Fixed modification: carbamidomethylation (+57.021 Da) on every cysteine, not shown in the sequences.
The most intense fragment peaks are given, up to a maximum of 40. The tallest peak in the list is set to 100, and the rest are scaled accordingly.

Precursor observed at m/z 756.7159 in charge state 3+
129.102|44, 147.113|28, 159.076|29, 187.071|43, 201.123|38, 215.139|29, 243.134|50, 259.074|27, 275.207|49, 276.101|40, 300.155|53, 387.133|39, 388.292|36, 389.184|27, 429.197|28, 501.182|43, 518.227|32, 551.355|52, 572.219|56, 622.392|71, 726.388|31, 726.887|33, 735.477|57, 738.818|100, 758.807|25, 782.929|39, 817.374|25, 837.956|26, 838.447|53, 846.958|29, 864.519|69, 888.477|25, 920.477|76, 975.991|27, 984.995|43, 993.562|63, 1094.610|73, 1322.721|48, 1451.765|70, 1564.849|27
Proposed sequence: ADLEM(ox)QIES(fo)LTEELAYLKK, probability 85%
Formula: C99H162N22O36S; Matched intensity: 81%; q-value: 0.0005; Observed mass: 2267.126 Da
Identified fragments:
  129.102 y1-H2O
  147.113 y1
  159.076 a2
  187.071 b2
  215.139 internal LT
  243.134 internal LE
  275.207 y2
  276.101 internal M(ox)Q
  300.155 b3
  388.292 y3
  389.184 internal M(ox)QI
  429.197 b4
  518.227 internal LEM(ox)Q
  551.355 y4
  622.392 y5
  726.388 y12(2+)
  726.887 y12(2+)+i
  735.477 y6
  782.929 y13(2+)
  817.374 b7
  837.956 y14-H2O(2+)
  838.447 y14-NH3(2+)
  846.958 y14(2+)
  864.519 y7
  888.477 y15-CH4SO(2+)
  920.477 y15(2+)
  975.991 y16-H2O(2+)
  984.995 y16(2+)
  993.562 y8
  1094.610 y9
  1322.721 y11
  1451.765 y12
  1564.849 y13

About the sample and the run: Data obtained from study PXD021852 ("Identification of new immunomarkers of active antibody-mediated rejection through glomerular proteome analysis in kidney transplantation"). The sample under study is from Homo sapiens. Conditions of this sample: material: laser-microdissected glomeruli from FFPE kidney allograft biopsy. Digested with trypsin. Acquisition instrument: Orbitrap Fusion Lumos.